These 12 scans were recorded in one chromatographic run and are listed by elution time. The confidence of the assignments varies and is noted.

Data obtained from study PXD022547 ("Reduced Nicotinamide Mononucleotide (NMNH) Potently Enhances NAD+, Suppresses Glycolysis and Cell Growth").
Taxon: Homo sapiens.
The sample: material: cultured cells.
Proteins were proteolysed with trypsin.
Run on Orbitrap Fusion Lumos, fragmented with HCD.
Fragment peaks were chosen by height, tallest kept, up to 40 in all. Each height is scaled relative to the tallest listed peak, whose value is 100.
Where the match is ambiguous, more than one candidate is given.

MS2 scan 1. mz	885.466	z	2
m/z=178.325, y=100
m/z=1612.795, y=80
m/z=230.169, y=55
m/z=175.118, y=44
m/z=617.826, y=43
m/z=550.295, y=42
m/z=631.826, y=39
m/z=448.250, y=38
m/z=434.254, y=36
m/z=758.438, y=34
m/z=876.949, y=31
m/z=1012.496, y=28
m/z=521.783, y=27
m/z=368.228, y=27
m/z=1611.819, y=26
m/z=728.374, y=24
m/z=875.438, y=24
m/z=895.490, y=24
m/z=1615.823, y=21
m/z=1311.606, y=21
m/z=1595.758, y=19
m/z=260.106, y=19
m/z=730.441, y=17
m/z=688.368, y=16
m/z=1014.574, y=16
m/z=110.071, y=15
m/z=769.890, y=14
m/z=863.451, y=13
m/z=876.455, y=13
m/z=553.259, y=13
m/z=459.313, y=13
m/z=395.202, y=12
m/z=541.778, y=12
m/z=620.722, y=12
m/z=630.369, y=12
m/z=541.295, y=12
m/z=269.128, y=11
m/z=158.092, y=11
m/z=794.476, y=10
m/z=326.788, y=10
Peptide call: (+229.16)-KTGNQHFGYLYGR (good)
Mods: a TMT 6/10/11-plex tag on the N-terminus | Chemical formula: C78[13C]4H121N22[15N]O21 | Monoisotopic mass: 1768.9212 Da | Matched intensity: 56% | Order not fixed by the main ion series: K1-T2, G3-N4
Peak assignments:
| m/z | ion |
|---|---|
| 175.118 | y1 |
| 395.202 | y3 |
| 728.374 | y6 |
| 875.438 | y7 |
| 1012.496 | y8 |
| 1311.606 | y11 |
| 459.313 | b2 |
| 630.369 | b4 |
| 758.438 | b5 |
| 895.490 | b6 |
| 448.250 | b6^2 |
| 521.783 | b7^2 |
| 550.295 | b8^2 |
| 631.826 | b9^2 |
| 688.368 | b10^2 |
| 769.890 | b11^2 |
| 158.092 | y1-NH3 |
| 541.295 | b8-H2O^2 |
| 541.778 | b8-NH3^2 |
| 730.441 | a5 |
| 876.455 | parent-H2O^2 |
| 876.949 | parent-NH3^2 |
| 110.071 | imm H |
| 230.169 | whole tag |

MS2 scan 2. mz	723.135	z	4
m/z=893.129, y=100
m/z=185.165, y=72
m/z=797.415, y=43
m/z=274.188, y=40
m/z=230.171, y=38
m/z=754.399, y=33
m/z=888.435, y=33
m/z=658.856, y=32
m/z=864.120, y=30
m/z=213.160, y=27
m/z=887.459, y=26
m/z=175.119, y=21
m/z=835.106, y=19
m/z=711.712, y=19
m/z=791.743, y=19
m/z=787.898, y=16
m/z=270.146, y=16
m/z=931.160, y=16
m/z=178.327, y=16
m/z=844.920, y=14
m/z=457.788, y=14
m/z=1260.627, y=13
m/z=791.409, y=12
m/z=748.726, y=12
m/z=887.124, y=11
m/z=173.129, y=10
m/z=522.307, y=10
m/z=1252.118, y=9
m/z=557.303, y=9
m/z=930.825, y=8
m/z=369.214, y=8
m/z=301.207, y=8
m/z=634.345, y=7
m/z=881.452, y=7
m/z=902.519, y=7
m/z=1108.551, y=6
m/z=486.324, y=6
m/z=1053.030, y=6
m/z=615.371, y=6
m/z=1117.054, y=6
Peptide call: VLSSIEQK(+229.16)SNEEGSEEK(+229.16)GPEVR (firm)
Mods: a TMT 6/10/11-plex tag on K8 and a TMT 6/10/11-plex tag on K17 | Chemical formula: C116[13C]8H207N31[15N]2O45 | Monoisotopic mass: 2888.5133 Da | Matched intensity: 76% | Order not fixed by the main ion series: I5-E6, G13-E15, P19-E20
Peak assignments:
| m/z | ion |
|---|---|
| 175.119 | y1 |
| 274.188 | y2 |
| 557.303 | y5 |
| 457.788 | y6^2 |
| 522.307 | y7^2 |
| 658.856 | y10^2 |
| 787.898 | y12^2 |
| 844.920 | y13^2 |
| 888.435 | y14^2 |
| 711.712 | y15^3 |
| 754.399 | y16^3 |
| 835.106 | y18^3 |
| 864.120 | y19^3 |
| 893.129 | y20^3 |
| 930.825 | y21^3 |
| 213.160 | b2 |
| 797.415 | b18^3 |
| 369.214 | b4-H2O |
| 185.165 | a2 |
| 486.324 | internal-QK(+229.16) |
| 615.371 | internal-EQK(+229.16) |
| 230.171 | whole tag |
| 931.160 | y21^3 iso1 |

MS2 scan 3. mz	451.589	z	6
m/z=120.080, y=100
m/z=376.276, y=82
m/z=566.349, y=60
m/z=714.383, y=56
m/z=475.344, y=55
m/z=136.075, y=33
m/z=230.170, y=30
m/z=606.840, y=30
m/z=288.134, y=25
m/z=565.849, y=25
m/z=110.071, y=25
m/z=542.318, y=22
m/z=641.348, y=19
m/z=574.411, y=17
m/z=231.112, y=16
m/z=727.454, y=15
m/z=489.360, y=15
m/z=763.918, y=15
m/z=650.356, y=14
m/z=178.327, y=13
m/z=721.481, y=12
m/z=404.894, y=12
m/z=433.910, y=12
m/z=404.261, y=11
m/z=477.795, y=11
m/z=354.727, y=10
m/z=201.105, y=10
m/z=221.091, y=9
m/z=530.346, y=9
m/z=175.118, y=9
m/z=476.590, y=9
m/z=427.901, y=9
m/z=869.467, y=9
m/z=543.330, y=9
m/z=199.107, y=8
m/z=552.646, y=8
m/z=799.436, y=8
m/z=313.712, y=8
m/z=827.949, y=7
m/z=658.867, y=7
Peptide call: (+229.16)-KRGHVFEESQVAGTPMFVVK(+229.16) (fair); alternatively K(+229.16)RGHVFEESQVAGTPMFVVK(+229.16) (speculative)
Peak assignments (best match):
| m/z | ion |
|---|---|
| 376.276 | y1 |
| 475.344 | y2 |
| 574.411 | y3 |
| 721.481 | y4 |
| 354.727 | b4^2 |
| 404.261 | b5^2 |
| 477.795 | b6^2 |
| 542.318 | b7^2 |
| 606.840 | b8^2 |
| 404.894 | b8^3 |
| 650.356 | b9^2 |
| 433.910 | b9^3 |
| 714.383 | b10^2 |
| 476.590 | b10^3 |
| 763.918 | b11^2 |
| 799.436 | b12^2 |
| 827.949 | b13^2 |
| 641.348 | b9-H2O^2 |
| 869.467 | b14-H2O^2 |
| 199.107 | internal-TP |
| 110.071 | imm H |
| 120.080 | imm F |
| 230.170 | whole tag |

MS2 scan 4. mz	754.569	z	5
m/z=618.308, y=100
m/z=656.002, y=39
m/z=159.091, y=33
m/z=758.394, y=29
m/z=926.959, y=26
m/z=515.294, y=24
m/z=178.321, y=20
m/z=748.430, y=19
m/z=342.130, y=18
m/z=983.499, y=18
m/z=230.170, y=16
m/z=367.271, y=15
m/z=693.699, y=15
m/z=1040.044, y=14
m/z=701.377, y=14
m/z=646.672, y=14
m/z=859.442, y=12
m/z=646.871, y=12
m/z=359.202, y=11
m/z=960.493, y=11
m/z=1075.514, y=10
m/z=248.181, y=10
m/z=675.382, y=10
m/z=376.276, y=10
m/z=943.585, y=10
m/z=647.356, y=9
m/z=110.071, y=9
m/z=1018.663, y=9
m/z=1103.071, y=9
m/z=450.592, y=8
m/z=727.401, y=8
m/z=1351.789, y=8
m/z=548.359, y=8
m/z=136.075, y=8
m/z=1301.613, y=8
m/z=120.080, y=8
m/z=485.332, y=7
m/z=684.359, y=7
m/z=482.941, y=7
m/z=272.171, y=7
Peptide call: (+229.16)-K(+229.16)QEVPHDGPMC(+57.02)DLLWSDPEDTTGWGVSPR selected as M+1 (firm)
Mods: a TMT 6/10/11-plex tag on the N-terminus, a TMT 6/10/11-plex tag on K1 and carbamidomethylation on C11 | Chemical formula: C159[13C]8H253N41[15N]2O52S2 | Monoisotopic mass: 3766.8125 Da | Matched intensity: 72% | Order not fixed by the main ion series: K1-D7, M10-D12, W15-D17, P18-E19, G25-V26, P28-R29
Peak assignments:
| m/z | ion |
|---|---|
| 272.171 | y2 |
| 359.202 | y3 |
| 515.294 | y5 |
| 701.377 | y6 |
| 758.394 | y7 |
| 859.442 | y8 |
| 960.493 | y9 |
| 1075.514 | y10 |
| 1301.613 | y12 |
| 646.871 | b7^2 |
| 675.382 | b8^2 |
| 450.592 | b8^3 |
| 482.941 | b9^3 |
| 926.959 | b12^2 |
| 618.308 | b12^3 |
| 983.499 | b13^2 |
| 656.002 | b13^3 |
| 1040.044 | b14^2 |
| 693.699 | b14^3 |
| 342.130 | internal-DPE |
| 110.071 | imm H |
| 159.091 | imm W |
| 230.170 | whole tag |

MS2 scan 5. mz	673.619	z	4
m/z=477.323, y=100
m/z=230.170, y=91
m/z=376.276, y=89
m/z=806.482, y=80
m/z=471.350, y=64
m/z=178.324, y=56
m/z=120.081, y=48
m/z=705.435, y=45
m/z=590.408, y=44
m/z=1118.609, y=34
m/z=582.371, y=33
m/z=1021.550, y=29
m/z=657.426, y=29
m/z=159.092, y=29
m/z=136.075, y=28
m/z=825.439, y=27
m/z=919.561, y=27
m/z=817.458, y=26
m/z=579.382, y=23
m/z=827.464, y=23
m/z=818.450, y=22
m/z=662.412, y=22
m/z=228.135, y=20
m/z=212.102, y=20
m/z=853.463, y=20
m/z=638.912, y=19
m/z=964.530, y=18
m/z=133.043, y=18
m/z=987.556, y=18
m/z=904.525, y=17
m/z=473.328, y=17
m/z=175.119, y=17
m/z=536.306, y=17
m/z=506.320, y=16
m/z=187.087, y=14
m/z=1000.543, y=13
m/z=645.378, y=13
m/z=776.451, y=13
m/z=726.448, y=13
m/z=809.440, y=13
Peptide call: K(+229.16)IWC(+57.02)FGPDGTGPNILTDITK(+229.16) (firm)
Mods: a TMT 6/10/11-plex tag on K1, carbamidomethylation on C4 and a TMT 6/10/11-plex tag on K20 | Chemical formula: C117[13C]8H197N27[15N]2O34S | Monoisotopic mass: 2690.4508 Da | Matched intensity: 64% | Order not fixed by the main ion series: K1-I2, D8-I14
Peak assignments:
| m/z | ion |
|---|---|
| 376.276 | y1 |
| 477.323 | y2 |
| 590.408 | y3 |
| 705.435 | y4 |
| 806.482 | y5 |
| 919.561 | y6 |
| 471.350 | b2 |
| 657.426 | b3 |
| 817.458 | b4 |
| 964.530 | b5 |
| 1021.550 | b6 |
| 1118.609 | b7 |
| 212.102 | internal-PN |
| 228.135 | internal-NI |
| 120.081 | imm F |
| 133.043 | imm C(cam) |
| 159.092 | imm W |
| 230.170 | whole tag |

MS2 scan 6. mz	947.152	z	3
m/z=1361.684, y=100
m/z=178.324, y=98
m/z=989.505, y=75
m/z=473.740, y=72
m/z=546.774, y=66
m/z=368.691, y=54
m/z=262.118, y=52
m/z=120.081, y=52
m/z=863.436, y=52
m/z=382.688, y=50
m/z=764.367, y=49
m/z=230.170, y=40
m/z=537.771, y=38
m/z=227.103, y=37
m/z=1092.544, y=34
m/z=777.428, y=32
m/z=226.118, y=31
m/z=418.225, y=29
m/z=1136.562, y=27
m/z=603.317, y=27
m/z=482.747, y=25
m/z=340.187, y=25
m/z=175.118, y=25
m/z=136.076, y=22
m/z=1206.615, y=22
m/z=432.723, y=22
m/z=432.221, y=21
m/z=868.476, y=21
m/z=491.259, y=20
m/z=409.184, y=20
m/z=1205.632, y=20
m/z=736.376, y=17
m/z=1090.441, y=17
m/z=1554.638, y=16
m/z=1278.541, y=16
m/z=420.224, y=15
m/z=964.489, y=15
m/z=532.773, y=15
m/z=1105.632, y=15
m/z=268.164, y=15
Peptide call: (+229.16)-GHN(-17.03)GWVTQIATTPQFPDMILSASR (speculative)
Peak assignments:
| m/z | ion |
|---|---|
| 175.118 | y1 |
| 420.224 | y4 |
| 777.428 | y7 |
| 989.505 | y9 |
| 1136.562 | y10 |
| 1361.684 | y12 |
| 764.367 | b5 |
| 382.688 | b5^2 |
| 863.436 | b6 |
| 432.221 | b6^2 |
| 964.489 | b7 |
| 482.747 | b7^2 |
| 1092.544 | b8 |
| 546.774 | b8^2 |
| 1205.632 | b9 |
| 603.317 | b9^2 |
| 473.740 | b7-H2O^2 |
| 537.771 | b8-H2O^2 |
| 736.376 | a5 |
| 226.118 | internal-PQ |
| 120.081 | imm F |
| 230.170 | whole tag |
| 432.723 | b6^2 iso1 |

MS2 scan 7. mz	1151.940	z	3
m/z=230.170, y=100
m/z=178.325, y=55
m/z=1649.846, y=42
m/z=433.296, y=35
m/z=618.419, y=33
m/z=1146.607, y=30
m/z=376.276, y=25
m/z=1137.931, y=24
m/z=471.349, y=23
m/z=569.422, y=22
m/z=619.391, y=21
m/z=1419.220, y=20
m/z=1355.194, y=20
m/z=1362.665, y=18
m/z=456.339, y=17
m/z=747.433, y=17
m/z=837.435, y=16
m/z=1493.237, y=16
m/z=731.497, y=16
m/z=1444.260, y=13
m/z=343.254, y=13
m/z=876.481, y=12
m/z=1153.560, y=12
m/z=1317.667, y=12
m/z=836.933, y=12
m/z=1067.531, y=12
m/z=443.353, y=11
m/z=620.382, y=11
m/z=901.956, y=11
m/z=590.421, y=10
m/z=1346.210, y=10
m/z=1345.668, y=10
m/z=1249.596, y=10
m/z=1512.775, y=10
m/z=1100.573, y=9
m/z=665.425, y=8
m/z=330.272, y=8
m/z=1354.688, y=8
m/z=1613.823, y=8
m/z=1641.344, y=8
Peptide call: K(+229.16)LFIGGLSFETTEESLRNYYEQWGK(+229.16) (good)
Mods: a TMT 6/10/11-plex tag on K1 and a TMT 6/10/11-plex tag on K25 | Chemical formula: C154[13C]8H243N35[15N]2O46 | Monoisotopic mass: 3452.8022 Da | Matched intensity: 43% | Order not fixed by the main ion series: K1-L2, G5-E14, S15-Y20, Q22-W23
Peak assignments:
| m/z | ion |
|---|---|
| 376.276 | y1 |
| 433.296 | y2 |
| 747.433 | y4 |
| 876.481 | y5 |
| 836.933 | y11^2 |
| 471.349 | b2 |
| 618.419 | b3 |
| 731.497 | b4 |
| 1345.668 | b21-NH3^2 |
| 330.272 | a1 |
| 443.353 | a2 |
| 590.421 | a3 |
| 230.170 | whole tag |
| 837.435 | y11^2 iso1 |

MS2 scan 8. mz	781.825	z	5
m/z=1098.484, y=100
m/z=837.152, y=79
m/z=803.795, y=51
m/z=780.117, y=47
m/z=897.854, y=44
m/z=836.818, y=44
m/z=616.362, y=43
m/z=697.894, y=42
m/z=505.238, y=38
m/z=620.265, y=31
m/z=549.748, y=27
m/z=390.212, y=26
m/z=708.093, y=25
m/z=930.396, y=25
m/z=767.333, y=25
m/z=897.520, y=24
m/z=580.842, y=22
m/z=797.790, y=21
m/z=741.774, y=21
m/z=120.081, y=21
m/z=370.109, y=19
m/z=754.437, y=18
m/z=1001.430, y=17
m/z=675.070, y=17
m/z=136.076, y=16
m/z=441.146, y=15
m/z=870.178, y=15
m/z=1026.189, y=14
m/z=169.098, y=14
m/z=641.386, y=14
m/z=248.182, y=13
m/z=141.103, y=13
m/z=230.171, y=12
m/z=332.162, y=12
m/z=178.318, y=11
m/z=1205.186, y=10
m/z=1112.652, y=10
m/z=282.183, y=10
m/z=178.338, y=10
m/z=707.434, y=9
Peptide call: (+229.16)-MK(+229.16)EIAEAYLGK(+229.16)TVTNAVVTVPAYFN(+0.98)DSQR selected as M+1 (fair)
Peak assignments:
| m/z | ion |
|---|---|
| 390.212 | y3 |
| 505.238 | y4 |
| 620.265 | y5 |
| 767.333 | y6 |
| 930.396 | y7 |
| 1001.430 | y8 |
| 1098.484 | y9 |
| 549.748 | y9^2 |
| 580.842 | b6^2 |
| 616.362 | b7^2 |
| 697.894 | b8^2 |
| 754.437 | b9^2 |
| 641.386 | b11^3 |
| 675.070 | b12^3 |
| 708.093 | b13^3 |
| 741.774 | b14^3 |
| 141.103 | internal-PA-CO |
| 169.098 | internal-PA |
| 332.162 | internal-PAY |
| 120.081 | imm F |
| 136.076 | imm Y |
| 230.171 | whole tag |

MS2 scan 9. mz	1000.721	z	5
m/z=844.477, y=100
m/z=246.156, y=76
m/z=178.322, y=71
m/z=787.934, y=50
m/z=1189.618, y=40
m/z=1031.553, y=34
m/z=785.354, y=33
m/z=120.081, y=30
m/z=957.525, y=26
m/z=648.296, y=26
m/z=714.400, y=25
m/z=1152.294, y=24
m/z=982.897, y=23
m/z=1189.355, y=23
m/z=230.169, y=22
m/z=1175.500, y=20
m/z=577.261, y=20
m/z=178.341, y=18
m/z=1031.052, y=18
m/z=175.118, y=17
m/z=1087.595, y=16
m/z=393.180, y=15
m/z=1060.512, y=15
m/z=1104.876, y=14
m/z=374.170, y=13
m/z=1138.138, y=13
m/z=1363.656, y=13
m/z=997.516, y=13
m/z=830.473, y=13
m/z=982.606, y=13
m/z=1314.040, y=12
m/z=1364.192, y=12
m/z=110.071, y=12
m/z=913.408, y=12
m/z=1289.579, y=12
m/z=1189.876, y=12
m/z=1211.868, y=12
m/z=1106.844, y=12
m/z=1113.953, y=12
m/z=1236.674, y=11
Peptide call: (+229.16)-LYGEK(+229.16)TYNFLPEFLVSTQK(+229.16)TYGADLASVDFQHASEDAR selected as M+1 (good)
Mods: a TMT 6/10/11-plex tag on the N-terminus, a TMT 6/10/11-plex tag on K5 and a TMT 6/10/11-plex tag on K19 | Chemical formula: C219[13C]12H348N51[15N]3O69 | Monoisotopic mass: 4997.5696 Da | Matched intensity: 63% | Order not fixed by the main ion series: L1-N8, P11-E12, S16-K19, T20-V28, D29-F30, S34-D36
Peak assignments:
| m/z | ion |
|---|---|
| 175.118 | y1 |
| 246.156 | y2 |
| 577.261 | y5 |
| 648.296 | y6 |
| 785.354 | y7 |
| 393.180 | y7^2 |
| 913.408 | y8 |
| 1175.500 | y10 |
| 1363.656 | y23^2 |
| 714.400 | b8^2 |
| 787.934 | b9^2 |
| 844.477 | b10^2 |
| 957.525 | b12^2 |
| 1031.052 | b13^2 |
| 1087.595 | b14^2 |
| 982.897 | b19^3 |
| 374.170 | internal-PEF |
| 110.071 | imm H |
| 120.081 | imm F |
| 230.169 | whole tag |
| 1031.553 | b13^2 iso1 |

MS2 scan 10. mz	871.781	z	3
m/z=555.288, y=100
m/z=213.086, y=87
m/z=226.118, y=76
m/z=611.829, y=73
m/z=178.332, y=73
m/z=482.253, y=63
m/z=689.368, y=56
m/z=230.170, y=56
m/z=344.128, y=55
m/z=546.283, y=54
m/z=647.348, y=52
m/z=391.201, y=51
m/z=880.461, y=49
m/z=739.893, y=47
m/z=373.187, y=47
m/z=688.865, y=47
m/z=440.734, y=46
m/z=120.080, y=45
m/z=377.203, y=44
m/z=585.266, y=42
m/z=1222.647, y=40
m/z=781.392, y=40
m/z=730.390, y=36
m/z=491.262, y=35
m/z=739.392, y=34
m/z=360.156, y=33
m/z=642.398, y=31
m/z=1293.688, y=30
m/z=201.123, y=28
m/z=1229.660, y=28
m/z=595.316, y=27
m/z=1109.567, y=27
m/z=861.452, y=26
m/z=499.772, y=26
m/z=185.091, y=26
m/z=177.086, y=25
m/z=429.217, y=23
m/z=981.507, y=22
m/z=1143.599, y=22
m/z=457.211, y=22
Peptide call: (+229.16)-GHNGWVTQIATTPQFPDMILSA (good)
Mods: a TMT 6/10/11-plex tag on the N-terminus | Chemical formula: C115[13C]4H182N29[15N]O34S | Monoisotopic mass: 2612.3260 Da | Matched intensity: 82% | Termini: one end was not made by the enzyme | Order not fixed by the main ion series: G1-G4, T11-L20, S21-A22
Peak assignments:
| m/z | ion |
|---|---|
| 177.086 | y2 |
| 595.316 | b4 |
| 781.392 | b5 |
| 391.201 | b5^2 |
| 880.461 | b6 |
| 440.734 | b6^2 |
| 981.507 | b7 |
| 491.262 | b7^2 |
| 1109.567 | b8 |
| 555.288 | b8^2 |
| 1222.647 | b9 |
| 611.829 | b9^2 |
| 1293.688 | b10 |
| 647.348 | b10^2 |
| 482.253 | b7-H2O^2 |
| 546.283 | b8-H2O^2 |
| 688.865 | b11-H2O^2 |
| 739.392 | b12-H2O^2 |
| 185.091 | internal-PD-CO |
| 201.123 | internal-VT |
| 213.086 | internal-PD |
| 226.118 | internal-PQ |
| 344.128 | internal-PDM |
| 360.156 | internal-FPD |
| 373.187 | internal-PQF |
| 457.211 | internal-PDMI |
| 585.266 | internal-PQFPD |
| 120.080 | imm F |
| 230.170 | whole tag |
| 689.368 | b11-H2O^2 iso1 |
| 739.893 | b12-H2O^2 iso1 |

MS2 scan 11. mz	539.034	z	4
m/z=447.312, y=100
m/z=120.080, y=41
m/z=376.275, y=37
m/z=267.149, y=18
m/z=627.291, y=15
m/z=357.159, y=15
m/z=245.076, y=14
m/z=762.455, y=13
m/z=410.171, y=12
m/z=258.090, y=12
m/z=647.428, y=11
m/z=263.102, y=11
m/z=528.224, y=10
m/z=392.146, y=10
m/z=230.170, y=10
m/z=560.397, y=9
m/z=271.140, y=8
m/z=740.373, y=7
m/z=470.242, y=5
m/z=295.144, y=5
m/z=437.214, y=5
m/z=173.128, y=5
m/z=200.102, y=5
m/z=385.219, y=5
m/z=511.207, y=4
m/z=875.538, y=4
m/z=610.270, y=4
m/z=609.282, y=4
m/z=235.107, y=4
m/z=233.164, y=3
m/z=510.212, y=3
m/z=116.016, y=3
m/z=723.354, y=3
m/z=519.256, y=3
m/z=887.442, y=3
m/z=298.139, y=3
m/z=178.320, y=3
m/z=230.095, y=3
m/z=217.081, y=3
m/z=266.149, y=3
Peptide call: QAAPC(+57.02)VLFFDELDSIAK(+229.16) (firm)
Mods: carbamidomethylation on C5 and a TMT 6/10/11-plex tag on K17 | Chemical formula: C95[13C]4H154N21[15N]O29S | Monoisotopic mass: 2152.1077 Da | Matched intensity: 91% | Order not fixed by the main ion series: Q1-A2, P4-C5, F9-E11
Peak assignments:
| m/z | ion |
|---|---|
| 376.275 | y1 |
| 447.312 | y2 |
| 560.397 | y3 |
| 647.428 | y4 |
| 762.455 | y5 |
| 875.538 | y6 |
| 200.102 | b2 |
| 271.140 | b3 |
| 528.224 | b5 |
| 627.291 | b6 |
| 740.373 | b7 |
| 887.442 | b8 |
| 510.212 | b5-H2O |
| 609.282 | b6-H2O |
| 610.270 | b6-NH3 |
| 723.354 | b7-NH3 |
| 217.081 | internal-DE-CO |
| 230.095 | internal-PC(+57.02)-CO |
| 235.107 | internal-FD-CO |
| 245.076 | internal-DE |
| 258.090 | internal-PC(+57.02) |
| 263.102 | internal-FD |
| 267.149 | internal-FF-CO |
| 295.144 | internal-FF |
| 357.159 | internal-PC(+57.02)V |
| 392.146 | internal-FDE |
| 410.171 | internal-FFD |
| 470.242 | internal-PC(+57.02)VL |
| 120.080 | imm F |
| 230.170 | whole tag |

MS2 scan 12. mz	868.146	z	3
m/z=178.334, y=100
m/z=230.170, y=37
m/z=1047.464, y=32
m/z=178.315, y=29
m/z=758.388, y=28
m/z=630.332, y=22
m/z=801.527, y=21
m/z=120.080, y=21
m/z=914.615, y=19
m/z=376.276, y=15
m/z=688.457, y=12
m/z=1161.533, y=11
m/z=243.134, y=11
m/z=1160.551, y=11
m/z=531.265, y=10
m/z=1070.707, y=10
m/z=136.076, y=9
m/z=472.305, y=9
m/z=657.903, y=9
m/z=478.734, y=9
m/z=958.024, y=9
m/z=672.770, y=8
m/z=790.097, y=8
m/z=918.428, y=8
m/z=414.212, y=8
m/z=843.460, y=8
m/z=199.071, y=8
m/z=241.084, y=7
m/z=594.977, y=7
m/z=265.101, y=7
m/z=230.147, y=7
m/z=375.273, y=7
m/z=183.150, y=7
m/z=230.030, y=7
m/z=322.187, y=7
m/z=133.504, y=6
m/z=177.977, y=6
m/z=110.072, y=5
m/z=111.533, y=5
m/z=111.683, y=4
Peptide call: (+229.16)-GDEVQC(+57.02)EIEELGVIINK(+229.16)VV selected as M+1 (firm)
Mods: a TMT 6/10/11-plex tag on the N-terminus, carbamidomethylation on C6 and a TMT 6/10/11-plex tag on K17 | Chemical formula: C108[13C]8H195N25[15N]2O37S | Monoisotopic mass: 2600.4137 Da | Matched intensity: 37% | Order not fixed by the main ion series: G1-E3, E9-L11, G12-V13, N16-V19
Peak assignments:
| m/z | ion |
|---|---|
| 688.457 | y4 |
| 801.527 | y5 |
| 914.615 | y6 |
| 1070.707 | y8 |
| 531.265 | b3 |
| 630.332 | b4 |
| 758.388 | b5 |
| 918.428 | b6 |
| 1047.464 | b7 |
| 1160.551 | b8 |
| 230.170 | whole tag |